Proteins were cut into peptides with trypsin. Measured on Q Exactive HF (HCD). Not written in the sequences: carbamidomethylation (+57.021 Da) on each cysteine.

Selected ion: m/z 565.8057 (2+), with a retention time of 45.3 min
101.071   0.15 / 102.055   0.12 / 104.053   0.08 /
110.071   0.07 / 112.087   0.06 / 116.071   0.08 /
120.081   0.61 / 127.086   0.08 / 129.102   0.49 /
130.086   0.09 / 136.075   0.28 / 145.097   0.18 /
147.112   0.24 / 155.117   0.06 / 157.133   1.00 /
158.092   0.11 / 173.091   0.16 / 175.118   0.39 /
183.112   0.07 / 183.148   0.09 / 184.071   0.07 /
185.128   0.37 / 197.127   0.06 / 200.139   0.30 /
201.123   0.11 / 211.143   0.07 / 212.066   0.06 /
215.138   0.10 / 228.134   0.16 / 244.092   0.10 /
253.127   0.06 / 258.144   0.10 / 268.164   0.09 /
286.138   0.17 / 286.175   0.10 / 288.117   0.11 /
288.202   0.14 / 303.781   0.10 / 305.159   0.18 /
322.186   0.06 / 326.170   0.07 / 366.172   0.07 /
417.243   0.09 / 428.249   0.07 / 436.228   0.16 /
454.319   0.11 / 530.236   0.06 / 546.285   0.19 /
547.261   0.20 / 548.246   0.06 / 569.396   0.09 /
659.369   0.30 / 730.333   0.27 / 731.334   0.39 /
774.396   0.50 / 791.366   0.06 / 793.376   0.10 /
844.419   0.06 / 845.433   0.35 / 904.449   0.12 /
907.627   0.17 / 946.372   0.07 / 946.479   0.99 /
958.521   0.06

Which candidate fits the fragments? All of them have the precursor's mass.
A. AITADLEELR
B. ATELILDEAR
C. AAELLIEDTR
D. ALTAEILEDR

A, that is, AITADLEELR.

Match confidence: 99%
Fragment assignments: {"102.055": "immonium E", "112.087": "immonium R-NH3", "145.097": "internal-TA-CO", "157.133": "a2", "158.092": "y1-NH3", "173.091": "internal-TA", "175.118": "y1", "185.128": "b2", "197.127": "internal-IT-H2O", "215.138": "internal-IT", "268.164": "b3-H2O", "286.175": "b3", "288.117": "internal-TAD", "288.202": "y2", "417.243": "y3", "546.285": "y4", "659.369": "y5", "774.396": "y6", "845.433": "y7", "946.479": "y8"}